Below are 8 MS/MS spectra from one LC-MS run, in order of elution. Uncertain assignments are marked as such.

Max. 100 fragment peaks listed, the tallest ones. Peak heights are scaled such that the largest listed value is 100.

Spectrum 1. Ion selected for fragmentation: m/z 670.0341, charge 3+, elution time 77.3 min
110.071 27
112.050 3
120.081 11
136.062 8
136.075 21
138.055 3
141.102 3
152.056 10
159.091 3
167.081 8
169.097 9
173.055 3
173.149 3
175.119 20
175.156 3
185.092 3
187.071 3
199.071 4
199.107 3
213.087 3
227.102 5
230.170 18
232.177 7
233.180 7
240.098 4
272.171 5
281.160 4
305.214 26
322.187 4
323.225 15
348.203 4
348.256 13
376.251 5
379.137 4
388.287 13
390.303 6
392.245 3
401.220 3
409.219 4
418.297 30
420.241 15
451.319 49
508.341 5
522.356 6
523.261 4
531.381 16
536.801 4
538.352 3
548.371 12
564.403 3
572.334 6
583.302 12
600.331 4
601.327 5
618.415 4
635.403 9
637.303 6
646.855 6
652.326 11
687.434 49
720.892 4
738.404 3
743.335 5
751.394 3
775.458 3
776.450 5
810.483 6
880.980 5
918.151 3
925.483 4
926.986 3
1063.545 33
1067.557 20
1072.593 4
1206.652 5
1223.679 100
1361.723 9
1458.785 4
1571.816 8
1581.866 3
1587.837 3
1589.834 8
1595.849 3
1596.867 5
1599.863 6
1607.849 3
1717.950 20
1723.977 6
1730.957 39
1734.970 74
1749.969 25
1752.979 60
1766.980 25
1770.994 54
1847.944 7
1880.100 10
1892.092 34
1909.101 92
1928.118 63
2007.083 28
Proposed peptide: [+304.2071]-LLSS[+79.9663]PGK[+304.2071]NNSFR (0.99)
Mods: a TMTpro tag on the N-terminus, phosphorylation on S4 and a TMTpro tag on K7
Error: +0.2 ppm
Organism: Rattus norvegicus
Measured neutral mass: 2007.080 Da
Peaks accounted for: y1 175.119; y2 322.187; y3 409.219; y4 523.261; y5 637.303; y8 1223.679; b1 418.297; b2 531.381; b3 618.415; b9 1599.863; y8-NH3 1206.652; y9-H3PO4 2+ 646.855; b4-H3PO4 687.434; b9-H2O 1581.866; a1 390.303; imm F 120.081; tag ion 305.214

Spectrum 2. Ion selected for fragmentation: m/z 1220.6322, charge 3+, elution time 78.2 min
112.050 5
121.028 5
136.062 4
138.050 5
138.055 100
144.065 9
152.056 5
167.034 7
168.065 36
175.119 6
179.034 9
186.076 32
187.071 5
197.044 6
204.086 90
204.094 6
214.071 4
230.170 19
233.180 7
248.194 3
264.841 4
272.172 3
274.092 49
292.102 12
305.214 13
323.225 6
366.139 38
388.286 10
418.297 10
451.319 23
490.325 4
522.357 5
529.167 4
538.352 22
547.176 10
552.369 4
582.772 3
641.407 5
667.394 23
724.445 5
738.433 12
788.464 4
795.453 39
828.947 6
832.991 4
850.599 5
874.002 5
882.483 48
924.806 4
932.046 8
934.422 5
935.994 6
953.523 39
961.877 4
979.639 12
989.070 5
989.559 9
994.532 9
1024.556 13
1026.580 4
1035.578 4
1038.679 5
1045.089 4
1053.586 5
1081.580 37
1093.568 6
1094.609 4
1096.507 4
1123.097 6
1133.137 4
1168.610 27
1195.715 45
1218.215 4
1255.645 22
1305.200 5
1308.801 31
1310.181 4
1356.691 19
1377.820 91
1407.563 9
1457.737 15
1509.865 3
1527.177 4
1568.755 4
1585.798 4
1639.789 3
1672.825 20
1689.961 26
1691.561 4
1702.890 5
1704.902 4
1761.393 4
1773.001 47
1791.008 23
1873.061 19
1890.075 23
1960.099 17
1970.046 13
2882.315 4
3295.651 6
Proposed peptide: [+304.2071]-IK[+304.2071]ESEIS[+79.9663]PTNTVSQTTSSGAASGAESK[+304.2071] (0.98)
Mods: a TMTpro tag on the N-terminus, a TMTpro tag on K2, phosphorylation on S7 and a TMTpro tag on K27
Error: -0.3 ppm
Organism: Rattus norvegicus
Measured neutral mass: 3658.875 Da
Peaks accounted for: y1 451.319; y2 538.352; y3 667.394; y4 738.433; y5 795.453; y6 882.483; y7 953.523; y8 1024.556; y9 1081.580; y10 1168.610; y11 1255.645; y12 1356.691; y13 1457.737; y14 1585.798; y15 1672.825; b1 418.297; b2 850.599; b3 979.639; b3 2+ 490.325; b5 1195.715; b6 1308.801; b12 2+ 994.532; b7-H3PO4 1377.820; b9-H3PO4 2+ 788.464; b9-NH3 2+ 828.947; b10-H3PO4 1689.961; b11-H3PO4 1791.008; b11-H2O 2+ 935.994; b12-H3PO4 1890.075; b12-H2O 1970.046; b14-NH3 2+ 1093.568; b20-H3PO4 2+ 1305.200; tag ion 305.214

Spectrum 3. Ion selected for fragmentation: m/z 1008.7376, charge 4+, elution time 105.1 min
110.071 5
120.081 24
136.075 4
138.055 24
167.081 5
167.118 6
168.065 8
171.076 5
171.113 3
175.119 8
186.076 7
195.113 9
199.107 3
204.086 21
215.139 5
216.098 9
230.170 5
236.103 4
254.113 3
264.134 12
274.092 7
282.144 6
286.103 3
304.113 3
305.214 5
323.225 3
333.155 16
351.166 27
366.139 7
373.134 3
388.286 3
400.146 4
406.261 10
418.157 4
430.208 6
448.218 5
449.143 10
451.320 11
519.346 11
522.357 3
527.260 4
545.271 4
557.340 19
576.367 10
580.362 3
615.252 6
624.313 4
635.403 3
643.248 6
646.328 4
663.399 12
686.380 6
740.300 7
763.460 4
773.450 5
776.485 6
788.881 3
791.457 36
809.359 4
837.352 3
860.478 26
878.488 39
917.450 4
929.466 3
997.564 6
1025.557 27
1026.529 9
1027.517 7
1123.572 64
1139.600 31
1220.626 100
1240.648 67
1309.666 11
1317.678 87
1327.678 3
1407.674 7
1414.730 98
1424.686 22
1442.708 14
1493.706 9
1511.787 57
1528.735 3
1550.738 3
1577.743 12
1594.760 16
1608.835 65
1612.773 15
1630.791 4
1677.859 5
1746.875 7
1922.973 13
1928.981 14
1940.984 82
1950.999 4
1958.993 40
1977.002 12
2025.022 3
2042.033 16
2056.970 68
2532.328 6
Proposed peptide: [+304.2071]-TLGSQSFNTSDSTMLTPPSS[+79.9663]PPPPPPPNEEPATLR (0.90); or [+304.2071]-TLGSQSFNTSDSTMLTPPS[+79.9663]SPPPPPPPNEEPATLR (0.05)
Mods: a TMTpro tag on the N-terminus and phosphorylation on S20
Error: +0.4 ppm
Organism: Rattus norvegicus
Measured neutral mass: 4030.921 Da
Peaks accounted for (top candidate): y1 175.119; y5 557.340; y6 686.380; y8 929.466; y9 1026.529; y10 1123.572; y11 1220.626; y12 1317.678; y13 1414.730; y14 1511.787; y15 1608.835; y19 2056.970; b1 406.261; b2 519.346; b3 576.367; b4 663.399; b5 791.457; b6 878.488; b7 1025.557; b8 1139.600; b9 1240.648; b10 1327.678; b11 1442.708; b13 1630.791; y16-H3PO4 1677.859; y19-H3PO4 1958.993; y29-H3PO4 2+ 1528.735; b5-H2O 773.450; b6-H2O 860.478; b10-H2O 1309.666; b11-H2O 1424.686; b13-H2O 1612.773; a4 635.403; a5 763.460; a7 997.564; int PP-CO 167.118; int LG 171.113; int PP 195.113; int TP 199.107; int LT 215.139; int SQ 216.098; int PPS-H2O 264.134; int PPS 282.144; int TSD-H2O 286.103; int TSD 304.113; int NEE 373.134; int NTSD 418.157; int PPSS[+79.9663] 449.143; int PPSS[+79.9663]PP 643.248; imm F 120.081; tag ion 305.214

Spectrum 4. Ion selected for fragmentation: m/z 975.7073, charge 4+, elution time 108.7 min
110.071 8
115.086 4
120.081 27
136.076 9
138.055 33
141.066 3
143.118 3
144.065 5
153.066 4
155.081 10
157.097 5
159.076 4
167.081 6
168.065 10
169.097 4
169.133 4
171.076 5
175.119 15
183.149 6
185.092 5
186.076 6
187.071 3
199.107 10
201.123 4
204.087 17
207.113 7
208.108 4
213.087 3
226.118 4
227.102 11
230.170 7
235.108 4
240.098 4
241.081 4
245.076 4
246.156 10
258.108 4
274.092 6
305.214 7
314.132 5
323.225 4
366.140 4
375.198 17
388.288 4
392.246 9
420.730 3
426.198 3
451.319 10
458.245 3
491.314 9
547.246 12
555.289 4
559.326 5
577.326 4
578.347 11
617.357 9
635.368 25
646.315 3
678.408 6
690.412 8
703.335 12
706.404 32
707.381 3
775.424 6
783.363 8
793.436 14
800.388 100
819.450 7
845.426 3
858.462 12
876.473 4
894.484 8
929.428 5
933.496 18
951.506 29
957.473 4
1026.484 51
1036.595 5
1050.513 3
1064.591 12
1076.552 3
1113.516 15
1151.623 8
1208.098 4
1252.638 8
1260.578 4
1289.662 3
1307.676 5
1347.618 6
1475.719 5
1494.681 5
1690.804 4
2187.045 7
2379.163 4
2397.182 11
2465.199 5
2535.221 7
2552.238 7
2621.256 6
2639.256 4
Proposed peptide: [+304.2071]-SVSGASTGLSSS[+79.9663]PLSSPRS[+79.9663]PVFSFSPEPGVGDEAR (0.40); or [+304.2071]-SVSGASTGLSSS[+79.9663]PLSS[+79.9663]PRSPVFSFSPEPGVGDEAR (0.35); or [+304.2071]-SVSGASTGLSS[+79.9663]SPLSSPRS[+79.9663]PVFSFSPEPGVGDEAR (0.10); or [+304.2071]-SVSGASTGLSS[+79.9663]SPLSS[+79.9663]PRSPVFSFSPEPGVGDEAR (0.10)
Organism: Rattus norvegicus
Measured neutral mass: 3898.800 Da
Peaks accounted for (top candidate): y1 175.119; y2 246.156; y3 375.198; y5 547.246; y6 646.315; y7 703.335; y8 800.388; y9 929.428; y10 1026.484; y11 1113.516; y12 1260.578; y13 1347.618; y14 1494.681; y16 1690.804; b1 392.246; b2 491.314; b3 578.347; b4 635.368; b5 706.404; b6 793.436; b7 894.484; b8 951.506; b9 1064.591; b10 1151.623; y8-NH3 783.363; y20-H3PO4 2+ 1050.513; y21-H3PO4 2187.045; y23-H3PO4 2397.182; b4-H2O 617.357; b6-H2O 775.424; b7-H2O 876.473; b8-H2O 933.496; b12-H3PO4 1307.676; a5 678.408; a9 1036.595; int AS-H2O 141.066; int PG 155.081; int GV 157.097; int AS 159.076; int SP-H2O 167.081; int SP 185.092; int PE-CO 199.107; int LS 201.123; int FS-CO 207.113; int PE 227.102; int FS 235.108; int DE 245.076; int SPE 314.132; int PGVGD 426.198; imm F 120.081; tag ion 305.214

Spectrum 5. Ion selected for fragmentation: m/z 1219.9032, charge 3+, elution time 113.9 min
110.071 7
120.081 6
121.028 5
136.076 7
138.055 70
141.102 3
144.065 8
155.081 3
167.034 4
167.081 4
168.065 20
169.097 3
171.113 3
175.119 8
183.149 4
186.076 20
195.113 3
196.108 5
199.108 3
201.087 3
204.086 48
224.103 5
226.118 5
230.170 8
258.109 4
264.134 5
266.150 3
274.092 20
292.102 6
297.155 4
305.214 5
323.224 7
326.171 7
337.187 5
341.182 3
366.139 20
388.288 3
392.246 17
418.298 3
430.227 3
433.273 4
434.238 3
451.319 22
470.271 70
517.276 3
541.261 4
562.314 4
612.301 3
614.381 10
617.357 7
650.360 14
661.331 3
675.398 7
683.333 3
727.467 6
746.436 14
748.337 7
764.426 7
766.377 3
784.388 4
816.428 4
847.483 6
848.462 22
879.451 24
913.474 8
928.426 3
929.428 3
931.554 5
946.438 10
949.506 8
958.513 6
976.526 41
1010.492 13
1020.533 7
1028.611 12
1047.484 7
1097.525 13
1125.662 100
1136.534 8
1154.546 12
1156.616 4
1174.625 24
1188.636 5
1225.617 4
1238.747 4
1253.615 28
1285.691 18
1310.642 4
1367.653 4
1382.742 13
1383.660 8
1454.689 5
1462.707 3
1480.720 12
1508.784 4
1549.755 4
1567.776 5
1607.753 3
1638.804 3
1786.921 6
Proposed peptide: [+304.2071]-SPGAFDMSGVGGSLAESVGS[+79.9663]PPPAATPTPT[+79.9663]PPTR (0.95); or [+304.2071]-SPGAFDMSGVGGSLAES[+79.9663]VGSPPPAATPTPT[+79.9663]PPTR (0.05)
Mods: a TMTpro tag on the N-terminus, phosphorylation on S20 and phosphorylation on T30
Error: +2.2 ppm
Organism: Rattus norvegicus
Measured neutral mass: 3656.688 Da
Peaks accounted for (top candidate): y1 175.119; y4 470.271; y6 748.337; y8 946.438; y9 1047.484; y13 1383.660; y14 1480.720; b1 392.246; b4 617.357; b5 764.426; b6 879.451; b7 1010.492; b8 1097.525; b9 1154.546; b10 1253.615; b11 1310.642; b12 1367.653; b13 1454.689; b14 1567.776; b15 1638.804; y6-H3PO4 650.360; y8-H3PO4 848.462; y8-H2O 928.426; y9-H3PO4 949.506; y12-H3PO4 1188.636; y13-H3PO4 1285.691; y13-H2O 2+ 683.333; y14-H3PO4 1382.742; y14-H2O 1462.707; b9-H2O 1136.534; b14-H2O 1549.755; a10 1225.617; int PGA 226.118; int PPA 266.150; int PPAA 337.187; int PAAT 341.182; int PPPAA 434.238; imm F 120.081; tag ion 305.214; y8-H2O M+1 929.428

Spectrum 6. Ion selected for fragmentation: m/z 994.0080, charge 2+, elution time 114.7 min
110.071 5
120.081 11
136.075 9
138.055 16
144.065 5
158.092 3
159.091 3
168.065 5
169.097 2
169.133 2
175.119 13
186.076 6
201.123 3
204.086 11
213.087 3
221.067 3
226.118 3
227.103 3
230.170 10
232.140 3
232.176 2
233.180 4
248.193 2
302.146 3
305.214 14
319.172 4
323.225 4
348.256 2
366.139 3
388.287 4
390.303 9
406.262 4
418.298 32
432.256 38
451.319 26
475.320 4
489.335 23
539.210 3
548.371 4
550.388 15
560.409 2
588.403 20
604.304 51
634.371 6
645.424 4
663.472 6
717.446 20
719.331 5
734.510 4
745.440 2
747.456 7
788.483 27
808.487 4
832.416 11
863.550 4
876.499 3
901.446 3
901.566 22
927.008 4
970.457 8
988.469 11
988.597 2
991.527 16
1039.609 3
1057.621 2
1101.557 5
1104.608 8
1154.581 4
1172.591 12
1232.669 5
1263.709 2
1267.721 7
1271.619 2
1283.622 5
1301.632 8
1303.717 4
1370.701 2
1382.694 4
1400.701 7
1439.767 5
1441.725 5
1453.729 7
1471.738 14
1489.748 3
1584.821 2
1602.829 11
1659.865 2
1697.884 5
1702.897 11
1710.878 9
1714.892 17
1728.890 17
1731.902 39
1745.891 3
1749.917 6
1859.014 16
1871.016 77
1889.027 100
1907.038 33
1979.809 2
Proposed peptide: [+304.2071]-LAVEALSS[+79.9663]LDGDLSGR (0.98)
Mods: a TMTpro tag on the N-terminus and phosphorylation on S8
Error: +1.0 ppm
Organism: Rattus norvegicus
Measured neutral mass: 1986.001 Da
Peaks accounted for: y1 175.119; y2 232.140; y3 319.172; y4 432.256; y6 604.304; y7 719.331; y8 832.416; b1 418.298; b2 489.335; b3 588.403; b4 717.446; b5 788.483; b6 901.566; b7 988.597; y1-NH3 158.092; y3-NH3 302.146; y10-H3PO4 988.469; y11-H3PO4 1101.557; y12-H3PO4 1172.591; y13-H3PO4 1301.632; y14-H3PO4 1400.701; y15-H3PO4 1471.738; b8-H3PO4 1057.621; a1 390.303; a3 560.409; tag ion 305.214

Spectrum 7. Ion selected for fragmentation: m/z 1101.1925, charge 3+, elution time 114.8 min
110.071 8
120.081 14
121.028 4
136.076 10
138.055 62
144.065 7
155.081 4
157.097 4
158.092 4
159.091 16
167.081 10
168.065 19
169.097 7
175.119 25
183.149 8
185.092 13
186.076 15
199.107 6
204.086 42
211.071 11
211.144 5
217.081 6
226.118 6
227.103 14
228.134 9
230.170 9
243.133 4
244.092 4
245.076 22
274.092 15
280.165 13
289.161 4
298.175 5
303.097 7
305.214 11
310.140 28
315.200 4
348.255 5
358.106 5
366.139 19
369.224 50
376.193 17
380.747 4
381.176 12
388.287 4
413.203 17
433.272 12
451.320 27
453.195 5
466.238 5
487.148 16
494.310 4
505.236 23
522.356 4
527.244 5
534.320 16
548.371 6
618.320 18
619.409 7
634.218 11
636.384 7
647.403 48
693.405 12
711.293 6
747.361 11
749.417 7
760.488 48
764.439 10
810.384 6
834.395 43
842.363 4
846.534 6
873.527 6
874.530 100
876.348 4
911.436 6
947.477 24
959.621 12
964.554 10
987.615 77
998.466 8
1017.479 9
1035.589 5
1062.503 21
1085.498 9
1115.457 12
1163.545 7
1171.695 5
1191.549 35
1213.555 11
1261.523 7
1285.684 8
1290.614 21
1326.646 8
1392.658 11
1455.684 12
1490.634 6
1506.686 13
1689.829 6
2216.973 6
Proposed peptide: [+304.2071]-QTLINIPSLNDS[+79.9663]DSEVEDISEIESNR (0.90); or [+304.2071]-QTLINIPS[+79.9663]LNDSDSEVEDISEIESNR (0.05)
Mods: a TMTpro tag on the N-terminus and phosphorylation on S12
Error: -0.4 ppm
Measured neutral mass: 3300.556 Da
Peaks accounted for (top candidate): y1 175.119; y2 289.161; y3 376.193; y4 505.236; y5 618.320; y6 747.361; y7 834.395; y8 947.477; y9 1062.503; y10 1191.549; y11 1290.614; y13 1506.686; b1 433.272; b2 534.320; b3 647.403; b4 760.488; b5 874.530; b6 987.615; b8 1171.695; y1-NH3 158.092; y20-H3PO4 2216.973; a3 619.409; a5 846.534; a6 959.621; int PS-CO 157.097; int PS-H2O 167.081; int IP-CO 183.149; int PS 185.092; int IP 211.144; int SE 217.081; int IN 228.134; int EI 243.133; int ED 245.076; int IPS-H2O 280.165; int IPS 298.175; int PSLND 527.244; tag ion 305.214

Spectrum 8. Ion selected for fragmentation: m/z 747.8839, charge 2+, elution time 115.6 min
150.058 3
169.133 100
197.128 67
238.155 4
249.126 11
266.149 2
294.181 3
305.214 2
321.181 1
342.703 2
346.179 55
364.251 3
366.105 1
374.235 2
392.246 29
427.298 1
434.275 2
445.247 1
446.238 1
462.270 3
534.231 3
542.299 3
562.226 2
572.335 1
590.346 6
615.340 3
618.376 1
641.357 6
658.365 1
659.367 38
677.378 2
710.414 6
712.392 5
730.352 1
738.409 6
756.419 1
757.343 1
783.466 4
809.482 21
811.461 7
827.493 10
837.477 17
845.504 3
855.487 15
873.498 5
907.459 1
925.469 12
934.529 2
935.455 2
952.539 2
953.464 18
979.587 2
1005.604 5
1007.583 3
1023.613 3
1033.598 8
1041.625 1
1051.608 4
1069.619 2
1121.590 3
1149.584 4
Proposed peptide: [+304.2071]-SPTS[+79.9663]PVPVPVM (0.99)
Mods: a TMTpro tag on the N-terminus and phosphorylation on S4
Error: +0.5 ppm
Organism: Rattus norvegicus
Measured neutral mass: 1493.753 Da
Peaks accounted for: y1 150.058; y2 249.126; y3 346.179; y4 445.247; y5 542.299; b1 392.246; b3 590.346; b4 757.343; b6 953.464; b8 1149.584; b3-H2O 572.335; b4-H3PO4 659.367; b5-H3PO4 756.419; b6-H3PO4 855.487; b6-H2O 935.455; b7-H3PO4 952.539; b8-H3PO4 1051.608; a1 364.251; a6 925.469; a8 1121.590; int PVP 294.181; int PTS[+79.9663] 366.105; int PTS[+79.9663]PV 562.226; tag ion 305.214

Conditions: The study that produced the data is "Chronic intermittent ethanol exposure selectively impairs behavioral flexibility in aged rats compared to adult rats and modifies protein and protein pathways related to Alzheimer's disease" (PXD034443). Sample: Rattus norvegicus. Experimental condition: material: hippocampus; time: aged (70 weeks old at start); extract: phosphopeptide enrichment; tmt mix: ethanol gavage and water gavage rats; fraction: 11. Digest: trypsin. Spectrometer: Q Exactive HF.